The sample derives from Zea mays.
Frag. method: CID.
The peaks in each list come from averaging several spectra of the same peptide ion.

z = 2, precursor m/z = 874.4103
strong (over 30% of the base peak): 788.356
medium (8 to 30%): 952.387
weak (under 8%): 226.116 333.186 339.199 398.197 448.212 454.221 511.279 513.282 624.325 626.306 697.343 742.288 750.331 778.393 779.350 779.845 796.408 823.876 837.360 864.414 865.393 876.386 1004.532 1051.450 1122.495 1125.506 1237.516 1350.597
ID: TAPQLDAVDSSSQDWK (near certain, 99%)
Modified residues: none
Molecular formula: C74H114N20O29
Theoretical neutral mass: 1746.8061 Da
Matched intensity: 92%
Stretches of unproven order: P3-Q4, S11-Q13, W15-K16
Matched peaks: 226.116 int PQ; 333.186 y2; 339.199 int PQL; 398.197 b4; 448.212 y3; 454.221 int PQLD; 511.279 b5; 624.325 int PQLDAV; 626.306 b6; 697.343 b7; 750.331 y6; 778.393 b8-H2O; 779.350 y14-H2O++; 779.845 y14-NH3++; 788.356 y14++; 796.408 b8; 823.876 y15++; 837.360 y7; 865.393 parent-H2O++; 952.387 y8; 1051.450 y9; 1122.495 y10; 1237.516 y11; 1350.597 y12